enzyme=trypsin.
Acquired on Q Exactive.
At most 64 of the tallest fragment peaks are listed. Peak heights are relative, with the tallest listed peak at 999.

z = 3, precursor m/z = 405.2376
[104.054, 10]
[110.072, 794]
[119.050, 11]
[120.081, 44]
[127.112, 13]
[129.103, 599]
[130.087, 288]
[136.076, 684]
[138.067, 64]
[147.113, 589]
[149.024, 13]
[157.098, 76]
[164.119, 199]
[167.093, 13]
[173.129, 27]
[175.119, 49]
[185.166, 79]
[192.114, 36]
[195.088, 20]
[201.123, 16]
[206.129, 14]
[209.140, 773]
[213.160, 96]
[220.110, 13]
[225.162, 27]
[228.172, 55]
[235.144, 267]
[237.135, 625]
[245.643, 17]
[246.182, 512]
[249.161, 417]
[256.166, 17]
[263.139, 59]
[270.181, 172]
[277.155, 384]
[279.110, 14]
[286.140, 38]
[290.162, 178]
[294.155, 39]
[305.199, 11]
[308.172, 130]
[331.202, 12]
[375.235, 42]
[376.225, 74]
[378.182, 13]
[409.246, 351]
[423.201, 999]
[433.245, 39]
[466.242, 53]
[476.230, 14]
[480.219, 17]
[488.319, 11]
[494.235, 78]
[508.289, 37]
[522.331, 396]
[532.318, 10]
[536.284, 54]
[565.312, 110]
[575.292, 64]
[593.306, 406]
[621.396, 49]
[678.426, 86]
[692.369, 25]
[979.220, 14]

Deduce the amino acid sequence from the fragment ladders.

The precursor has m/z 405.2376 and charge 3+, which gives a neutral mass of 1212.691 Da.

y-ion ladder, read starting at the C-terminus, from H2O plus a proton (19.018):
y1 147.113: +128.095 = K
y2 246.182: +99.069 = V
y3 409.246: +163.064 = Y
y4 522.331: +113.085 = L/I
y5 621.396: +99.065 = V
y6 678.426: +57.030 = G
The whole peptide (MH+) lies 535.27 above the last y ion, matching residues not identified by this step

The b ladder begins at 1.007 (a proton) and is read from the N-terminus:
b2 237.135: +236.128 = tentatively H + V, order unknown
b3 308.172: +71.037 = A
b4 423.201: +115.029 = D
b5 536.284: +113.083 = L/I
b6 593.306: +57.022 = G
b7 692.369: +99.063 = V

The steps fix [236.128 Da]ADLGVLYVK, where a mass stands for residues that they leave open. I and L are not distinguished.

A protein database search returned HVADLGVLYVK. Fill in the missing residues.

236.128 Da is HV, whose residues add up to 236.127.
Calculated mass 1212.687 Da; observed 1212.691 Da.

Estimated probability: 99%
What each peak is:
423.20  b4
110.07  imm. H
209.14  a2
136.08  imm. Y
237.14  b2
129.10  y1-H2O
147.11  y1
246.18  y2
249.16  internal LY-CO
593.31  b6
522.33  y4
277.16  internal LY
409.25  y3
130.09  y1-NH3
235.14  internal YV-CO
290.16  b3-H2O
270.18  internal LGV
308.17  b3
565.31  a6
213.16  internal VL
678.43  y6
185.17  internal VL-CO
157.10  internal GV
376.23  internal VLY
575.29  b6-H2O
263.14  internal YV
228.17  y2-H2O
536.28  b5
621.40  y5
433.25  internal GVLY
286.14  internal VAD
508.29  a5
692.37  b7
331.20  y6-NH3 2+